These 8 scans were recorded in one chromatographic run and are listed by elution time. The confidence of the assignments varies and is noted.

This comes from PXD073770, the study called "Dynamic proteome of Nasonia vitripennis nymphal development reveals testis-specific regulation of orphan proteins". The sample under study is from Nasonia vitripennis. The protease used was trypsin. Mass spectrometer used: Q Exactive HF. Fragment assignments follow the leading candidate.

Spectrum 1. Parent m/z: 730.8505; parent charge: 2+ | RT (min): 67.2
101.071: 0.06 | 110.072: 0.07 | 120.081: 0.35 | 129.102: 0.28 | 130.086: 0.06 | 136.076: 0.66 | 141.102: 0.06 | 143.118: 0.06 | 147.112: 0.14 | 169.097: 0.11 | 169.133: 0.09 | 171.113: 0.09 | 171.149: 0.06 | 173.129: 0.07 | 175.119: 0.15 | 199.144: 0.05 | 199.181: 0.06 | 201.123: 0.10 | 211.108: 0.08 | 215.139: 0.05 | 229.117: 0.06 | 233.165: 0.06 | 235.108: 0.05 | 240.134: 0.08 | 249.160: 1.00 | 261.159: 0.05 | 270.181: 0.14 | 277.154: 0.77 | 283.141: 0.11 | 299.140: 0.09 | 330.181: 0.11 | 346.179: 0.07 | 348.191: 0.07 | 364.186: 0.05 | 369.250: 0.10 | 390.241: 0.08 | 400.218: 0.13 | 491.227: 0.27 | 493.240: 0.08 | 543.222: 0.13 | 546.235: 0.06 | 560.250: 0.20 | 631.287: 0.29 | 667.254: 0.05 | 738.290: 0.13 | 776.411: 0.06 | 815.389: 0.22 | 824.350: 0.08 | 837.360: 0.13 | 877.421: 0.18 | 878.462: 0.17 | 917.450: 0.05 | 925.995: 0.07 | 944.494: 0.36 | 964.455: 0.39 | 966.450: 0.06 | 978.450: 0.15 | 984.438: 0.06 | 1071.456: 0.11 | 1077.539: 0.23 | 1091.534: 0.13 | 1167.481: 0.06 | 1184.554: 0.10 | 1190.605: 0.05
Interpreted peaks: 147.112 y1 +K, 667.254 y5, 738.290 y6 +A, 837.360 y7 +V, 984.438 y8 +F, 1071.456 y9 +S, 1184.554 y10 +L, 277.154 b2 +IY, 390.241 b3 +L, 129.102 y1-H2O, 130.086 y1-NH3, 249.160 a2, 330.181 int(LSF-H2O), 346.179 int(YLS-H2O), 348.191 int(LSF), 364.186 int(YLS), 120.081 imm. F, 136.076 imm. Y
Interpretation: IYLSFVAC[Carbamidomethyl]P[Oxidation]C[Carbamidomethyl]SK
Confidence: moderate, 70%

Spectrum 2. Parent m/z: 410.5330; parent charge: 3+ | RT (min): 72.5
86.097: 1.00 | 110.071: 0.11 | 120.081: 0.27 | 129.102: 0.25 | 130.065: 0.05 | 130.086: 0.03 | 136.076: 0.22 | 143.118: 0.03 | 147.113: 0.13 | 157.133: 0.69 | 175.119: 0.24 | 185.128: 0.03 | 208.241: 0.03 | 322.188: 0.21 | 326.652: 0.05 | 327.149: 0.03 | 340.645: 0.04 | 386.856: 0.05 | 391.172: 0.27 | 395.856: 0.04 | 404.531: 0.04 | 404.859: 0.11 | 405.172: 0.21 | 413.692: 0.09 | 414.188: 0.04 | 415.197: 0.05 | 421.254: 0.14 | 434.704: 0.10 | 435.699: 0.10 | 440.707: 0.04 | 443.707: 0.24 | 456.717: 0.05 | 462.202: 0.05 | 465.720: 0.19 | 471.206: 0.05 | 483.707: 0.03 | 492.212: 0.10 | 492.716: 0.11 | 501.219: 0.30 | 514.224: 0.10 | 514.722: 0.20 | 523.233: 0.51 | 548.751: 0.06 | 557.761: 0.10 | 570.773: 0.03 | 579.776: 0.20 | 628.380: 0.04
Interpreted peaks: 175.119 y1 +R, 322.188 y2 +F, 421.254 y3 +V, 415.197 y6++ +LQE[Cation:Ca], 465.720 y7++ +T, 523.233 y8++ +D, 579.776 y9++ +L, 386.856 y9+++, 185.128 b2 +AL, 456.717 y7-H2O++, 514.224 y8-H2O++, 514.722 y8-NH3++, 570.773 y9-H2O++, 157.133 a2, 404.531 p-H2O+++, 404.859 p-NH3+++, 86.097 imm. L/I, 120.081 imm. F
Interpretation: ALDTLQEVFR + a calcium ion in place of two protons (+37.947 Da) (site open)
Confidence: high, 90%

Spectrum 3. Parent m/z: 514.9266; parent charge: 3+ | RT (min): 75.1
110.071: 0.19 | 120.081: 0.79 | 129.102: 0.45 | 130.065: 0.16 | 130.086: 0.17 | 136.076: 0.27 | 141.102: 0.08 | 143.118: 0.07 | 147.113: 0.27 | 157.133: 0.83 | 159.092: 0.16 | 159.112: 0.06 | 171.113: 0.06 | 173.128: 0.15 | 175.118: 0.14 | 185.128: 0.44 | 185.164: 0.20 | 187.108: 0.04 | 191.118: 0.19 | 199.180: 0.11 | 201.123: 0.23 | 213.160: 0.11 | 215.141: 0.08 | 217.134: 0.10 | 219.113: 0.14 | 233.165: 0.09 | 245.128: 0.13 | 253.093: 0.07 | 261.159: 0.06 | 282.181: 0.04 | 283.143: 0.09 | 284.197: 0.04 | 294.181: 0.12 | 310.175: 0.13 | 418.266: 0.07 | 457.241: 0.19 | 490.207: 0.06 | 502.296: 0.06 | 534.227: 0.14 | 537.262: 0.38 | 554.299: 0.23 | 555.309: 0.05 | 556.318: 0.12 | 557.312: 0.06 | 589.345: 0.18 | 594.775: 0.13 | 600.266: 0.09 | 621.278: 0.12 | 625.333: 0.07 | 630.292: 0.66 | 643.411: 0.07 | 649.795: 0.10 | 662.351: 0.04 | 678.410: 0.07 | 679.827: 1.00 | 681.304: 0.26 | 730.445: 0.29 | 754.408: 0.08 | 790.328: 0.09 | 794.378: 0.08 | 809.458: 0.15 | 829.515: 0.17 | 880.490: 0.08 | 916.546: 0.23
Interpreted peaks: none made
Interpretation: no peptide assigned

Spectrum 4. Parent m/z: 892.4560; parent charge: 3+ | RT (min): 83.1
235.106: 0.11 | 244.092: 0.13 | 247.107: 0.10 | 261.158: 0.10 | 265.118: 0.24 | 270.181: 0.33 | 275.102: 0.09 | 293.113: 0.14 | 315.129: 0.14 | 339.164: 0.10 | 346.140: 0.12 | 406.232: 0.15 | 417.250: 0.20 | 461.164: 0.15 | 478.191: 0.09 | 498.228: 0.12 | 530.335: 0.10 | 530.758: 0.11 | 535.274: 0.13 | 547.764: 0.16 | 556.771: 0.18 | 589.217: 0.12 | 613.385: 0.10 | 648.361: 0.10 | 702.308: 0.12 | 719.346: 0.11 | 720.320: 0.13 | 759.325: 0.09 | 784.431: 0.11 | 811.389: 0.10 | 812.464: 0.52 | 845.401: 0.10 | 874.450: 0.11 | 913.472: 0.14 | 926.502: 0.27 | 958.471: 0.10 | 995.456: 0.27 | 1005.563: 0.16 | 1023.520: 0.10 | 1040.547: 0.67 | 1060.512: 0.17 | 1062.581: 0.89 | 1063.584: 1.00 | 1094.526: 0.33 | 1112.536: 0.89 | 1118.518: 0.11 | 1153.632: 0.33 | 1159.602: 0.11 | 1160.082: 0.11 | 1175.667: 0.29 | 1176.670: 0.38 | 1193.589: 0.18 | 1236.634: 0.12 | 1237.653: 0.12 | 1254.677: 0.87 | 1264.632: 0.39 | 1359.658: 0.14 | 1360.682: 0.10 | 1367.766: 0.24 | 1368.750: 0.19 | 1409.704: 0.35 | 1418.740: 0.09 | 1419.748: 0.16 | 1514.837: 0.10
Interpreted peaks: 811.389 y8, 958.471 y9 +F, 1112.536 y11 +PG, 556.771 y11++, 1409.704 y14 +PSL, 719.346 b6, 995.456 b8 +FE, 498.228 b8++, 1094.526 b9 +V, 547.764 b9++, 1193.589 b10 +V, 1264.632 b11 +A, 1236.634 a11, 270.181 int(VVA)
Interpretation: SDRNFVFEVVAPSLPGFGYSQAASK with an M+2 precursor
Confidence: high, 90%

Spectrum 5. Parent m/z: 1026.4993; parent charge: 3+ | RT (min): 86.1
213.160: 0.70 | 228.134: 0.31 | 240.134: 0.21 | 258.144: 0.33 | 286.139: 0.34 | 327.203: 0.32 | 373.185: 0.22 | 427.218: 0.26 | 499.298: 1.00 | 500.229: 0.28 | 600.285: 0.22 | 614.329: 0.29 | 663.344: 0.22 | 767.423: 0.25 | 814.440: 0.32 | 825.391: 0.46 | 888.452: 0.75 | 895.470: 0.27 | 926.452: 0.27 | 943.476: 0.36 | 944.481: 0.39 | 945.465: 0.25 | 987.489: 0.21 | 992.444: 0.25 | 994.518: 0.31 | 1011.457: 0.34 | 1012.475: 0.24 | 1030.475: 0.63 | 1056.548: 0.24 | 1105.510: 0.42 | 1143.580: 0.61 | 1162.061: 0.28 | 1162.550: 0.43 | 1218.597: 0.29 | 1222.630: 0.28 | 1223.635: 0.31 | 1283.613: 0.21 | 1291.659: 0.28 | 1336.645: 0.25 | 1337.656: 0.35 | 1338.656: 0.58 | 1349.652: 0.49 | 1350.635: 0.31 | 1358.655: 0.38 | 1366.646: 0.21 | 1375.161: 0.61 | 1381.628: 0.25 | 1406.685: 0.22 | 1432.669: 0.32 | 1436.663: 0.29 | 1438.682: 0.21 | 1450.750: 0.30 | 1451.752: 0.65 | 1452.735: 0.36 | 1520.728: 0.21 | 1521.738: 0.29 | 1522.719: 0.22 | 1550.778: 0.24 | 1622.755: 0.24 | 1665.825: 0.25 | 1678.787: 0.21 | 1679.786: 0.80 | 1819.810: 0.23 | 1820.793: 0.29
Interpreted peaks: 1030.475 y8, 1143.580 y9 +I, 1358.655 y11 +SQ, 1819.810 y15, 1105.510 y18++ +NLY, 1162.061 y19++ +I, 1218.597 y20++ +L, 1375.161 y23++ +PSE, 1432.669 y24++ +N[Deamidated], 213.160 b2 +VL, 1012.475 y8-H2O, 1366.646 y23-NH3++, 427.218 int(PSEL)
Interpretation: VLN[Deamidated]PSELINLYTC[Carbamidomethyl]AESQISNEYDFKK with an M+1 precursor
Confidence: low, 50%
Lower-ranked matches: VLNPSELINLYTC[Carbamidomethyl]AESQISNEYDFKK with an M+2 precursor - very low, 35%

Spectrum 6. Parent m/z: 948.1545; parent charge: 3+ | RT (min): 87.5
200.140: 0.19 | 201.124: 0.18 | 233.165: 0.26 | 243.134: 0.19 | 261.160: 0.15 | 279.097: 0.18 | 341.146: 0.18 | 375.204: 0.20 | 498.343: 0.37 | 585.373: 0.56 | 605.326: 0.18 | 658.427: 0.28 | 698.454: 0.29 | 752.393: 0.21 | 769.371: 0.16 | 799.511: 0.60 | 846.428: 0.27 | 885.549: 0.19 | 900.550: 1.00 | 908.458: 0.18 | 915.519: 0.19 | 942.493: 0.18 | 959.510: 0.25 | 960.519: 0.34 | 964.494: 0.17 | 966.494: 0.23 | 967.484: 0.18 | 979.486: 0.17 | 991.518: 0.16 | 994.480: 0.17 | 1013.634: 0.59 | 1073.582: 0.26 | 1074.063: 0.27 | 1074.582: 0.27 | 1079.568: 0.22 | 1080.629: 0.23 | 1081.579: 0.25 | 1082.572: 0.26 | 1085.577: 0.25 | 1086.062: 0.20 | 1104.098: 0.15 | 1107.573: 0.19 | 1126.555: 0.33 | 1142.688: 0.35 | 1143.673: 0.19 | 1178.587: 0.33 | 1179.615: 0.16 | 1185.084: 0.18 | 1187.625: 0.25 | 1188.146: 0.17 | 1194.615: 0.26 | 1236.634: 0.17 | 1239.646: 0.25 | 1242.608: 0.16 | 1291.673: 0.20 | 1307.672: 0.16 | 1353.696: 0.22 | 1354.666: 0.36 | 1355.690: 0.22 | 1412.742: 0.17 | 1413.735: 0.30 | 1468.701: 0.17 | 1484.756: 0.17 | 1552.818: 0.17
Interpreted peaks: 498.343 y4, 585.373 y5 +S, 698.454 y6 +L, 799.511 y7 +T, 900.550 y8 +T, 1013.634 y9 +L, 1142.688 y10 +E, 908.458 b9, 979.486 b10 +A, 1126.555 b11 +F, 1239.646 b12 +L, 1354.666 b13 +D, 1468.701 b14 +N
Interpretation: ASADELLAHAFLDNC[Carbamidomethyl]AELTTLSPLIR with an M+1 precursor
Confidence: very high, 98%

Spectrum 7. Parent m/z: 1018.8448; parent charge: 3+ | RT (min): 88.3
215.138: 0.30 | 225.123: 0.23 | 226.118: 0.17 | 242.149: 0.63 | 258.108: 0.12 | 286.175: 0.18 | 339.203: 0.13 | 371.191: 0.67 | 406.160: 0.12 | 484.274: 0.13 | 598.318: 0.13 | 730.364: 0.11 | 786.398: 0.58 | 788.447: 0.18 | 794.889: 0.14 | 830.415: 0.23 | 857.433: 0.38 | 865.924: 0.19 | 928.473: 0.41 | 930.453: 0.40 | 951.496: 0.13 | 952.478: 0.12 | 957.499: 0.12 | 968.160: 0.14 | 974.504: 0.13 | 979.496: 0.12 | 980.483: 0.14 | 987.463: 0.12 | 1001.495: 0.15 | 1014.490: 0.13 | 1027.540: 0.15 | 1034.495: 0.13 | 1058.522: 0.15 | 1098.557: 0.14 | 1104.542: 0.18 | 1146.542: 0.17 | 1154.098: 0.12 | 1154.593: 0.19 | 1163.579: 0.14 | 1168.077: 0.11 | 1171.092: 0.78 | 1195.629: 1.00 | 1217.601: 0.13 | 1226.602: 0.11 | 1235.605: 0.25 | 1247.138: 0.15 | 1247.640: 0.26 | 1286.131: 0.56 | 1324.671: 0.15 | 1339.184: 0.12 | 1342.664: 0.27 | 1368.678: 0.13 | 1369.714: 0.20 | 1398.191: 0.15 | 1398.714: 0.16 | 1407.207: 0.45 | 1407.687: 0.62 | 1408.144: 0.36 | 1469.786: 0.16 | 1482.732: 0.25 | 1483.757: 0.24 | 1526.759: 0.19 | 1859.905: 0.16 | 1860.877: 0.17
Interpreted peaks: 786.398 y7, 857.433 y8 +A, 928.473 y9 +A, 1027.540 y10 +V, 1195.629 y12 +PA, 598.318 y12++, 1324.671 y13 +E, 1171.092 y23++, 1235.605 y24++ +E, 1286.131 y25++ +T, 1342.664 y26++ +I, 242.149 b2 +LQ, 371.191 b3 +E, 484.274 b4 +I, 1859.905 b17, 1226.602 y24-H2O++, 1398.191 y27-H2O++, 225.123 b2-NH3, 215.138 int(IT), 258.108 int(QE), 339.203 int(PAVA)
Interpretation: LQEITEPIVEAVVEAAEPAVAAPEENAVK + a calcium ion in place of two protons (+37.947 Da) (site open)
Confidence: low, 40%

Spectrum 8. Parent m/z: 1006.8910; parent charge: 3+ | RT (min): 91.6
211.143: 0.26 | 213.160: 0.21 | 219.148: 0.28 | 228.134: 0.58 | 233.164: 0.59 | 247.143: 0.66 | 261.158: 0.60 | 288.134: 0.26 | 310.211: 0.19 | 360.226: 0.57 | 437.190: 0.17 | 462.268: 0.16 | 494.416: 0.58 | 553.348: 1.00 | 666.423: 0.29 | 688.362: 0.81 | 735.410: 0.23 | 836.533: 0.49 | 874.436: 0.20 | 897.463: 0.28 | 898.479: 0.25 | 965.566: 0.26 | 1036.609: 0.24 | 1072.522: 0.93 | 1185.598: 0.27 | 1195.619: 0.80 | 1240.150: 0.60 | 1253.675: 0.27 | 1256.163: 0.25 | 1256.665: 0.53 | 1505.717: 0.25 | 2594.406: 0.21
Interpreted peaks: 553.348 y5, 666.423 y6 +L, 836.533 y8 +GI, 965.566 y9 +E, 1036.609 y10 +A, 247.143 b2 +VF, 360.226 b3 +L, 219.148 a2
Interpretation: VFLFPLMTEDQSKIFALAEGILPPIAR with an M+2 precursor
Confidence: moderate, 65%
Lower-ranked matches: VFLFPLMTEDQ[Deamidated]SKIFALAEGILPPIAR with an M+1 precursor - very low, 25%